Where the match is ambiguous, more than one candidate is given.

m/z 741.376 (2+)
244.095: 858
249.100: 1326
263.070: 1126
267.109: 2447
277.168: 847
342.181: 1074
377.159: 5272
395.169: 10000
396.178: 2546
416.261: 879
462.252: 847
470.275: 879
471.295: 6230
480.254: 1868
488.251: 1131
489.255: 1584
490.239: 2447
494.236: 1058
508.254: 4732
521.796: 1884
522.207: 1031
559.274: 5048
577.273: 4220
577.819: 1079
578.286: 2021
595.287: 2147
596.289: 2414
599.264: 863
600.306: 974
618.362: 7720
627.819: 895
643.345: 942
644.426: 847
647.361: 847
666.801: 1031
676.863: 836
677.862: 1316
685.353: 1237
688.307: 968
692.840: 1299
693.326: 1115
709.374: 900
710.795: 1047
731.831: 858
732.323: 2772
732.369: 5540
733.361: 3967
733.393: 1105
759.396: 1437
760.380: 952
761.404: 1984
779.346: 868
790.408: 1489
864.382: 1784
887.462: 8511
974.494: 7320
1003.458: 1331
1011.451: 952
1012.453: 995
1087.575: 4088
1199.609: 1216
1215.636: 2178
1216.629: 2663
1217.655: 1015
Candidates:
- EHQISPGDFPNLK (secure)
Calculated mass: 1480.7310 Da
Cleavages seen: 9 of 12
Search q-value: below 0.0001
Protein: EH domain-containing protein 3 (EHD3, Q9NZN3)
Protein positions: 345-357
Protein's organism: Homo sapiens
Observed mass: 1480.737 Da
Residues whose order the peaks leave open: P10-K13
Assignments:
244.095: 858 = unassigned
249.100: 1326 = b2-H2O+
263.070: 1126 = unassigned
267.109: 2447 = b2+
277.168: 847 = unassigned
342.181: 1074 = unassigned
377.159: 5272 = b3-H2O+
395.169: 10000 = b3+
396.178: 2546 = unassigned
416.261: 879 = unassigned
462.252: 847 = unassigned
470.275: 879 = unassigned
471.295: 6230 = y4+
480.254: 1868 = a4+
488.251: 1131 = unassigned
489.255: 1584 = unassigned
490.239: 2447 = b4-H2O+
494.236: 1058 = unassigned
508.254: 4732 = b4+
521.796: 1884 = unassigned
522.207: 1031 = unassigned
559.274: 5048 = unassigned
577.273: 4220 = b5-H2O+
577.819: 1079 = unassigned
578.286: 2021 = unassigned
595.287: 2147 = b5+
596.289: 2414 = unassigned
599.264: 863 = unassigned
600.306: 974 = unassigned
618.362: 7720 = y5+
627.819: 895 = unassigned
643.345: 942 = unassigned
644.426: 847 = unassigned
647.361: 847 = unassigned
666.801: 1031 = unassigned
676.863: 836 = y12++
677.862: 1316 = unassigned
685.353: 1237 = unassigned
688.307: 968 = unassigned
692.840: 1299 = unassigned
693.326: 1115 = unassigned
709.374: 900 = unassigned
710.795: 1047 = unassigned
731.831: 858 = unassigned
732.323: 2772 = b7-NH3+
732.369: 5540 = p-H2O++
733.361: 3967 = unassigned
733.393: 1105 = y6+
759.396: 1437 = unassigned
760.380: 952 = unassigned
761.404: 1984 = unassigned
779.346: 868 = unassigned
790.408: 1489 = y7+
864.382: 1784 = b8+
887.462: 8511 = y8+
974.494: 7320 = y9+
1003.458: 1331 = unassigned
1011.451: 952 = b9+
1012.453: 995 = b9+ isotope
1087.575: 4088 = y10+
1199.609: 1216 = unassigned
1215.636: 2178 = y11+
1216.629: 2663 = unassigned
1217.655: 1015 = unassigned

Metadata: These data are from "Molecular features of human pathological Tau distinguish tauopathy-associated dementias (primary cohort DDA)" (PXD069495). Sample origin: Homo sapiens. Experimental condition: material: cerebral cortex; clinical group: chronic traumatic encephalopathy; extract: sarkosyl-insoluble fraction. Digestion was done with trypsin. The experiment used timsTOF Pro as its mass spectrometer.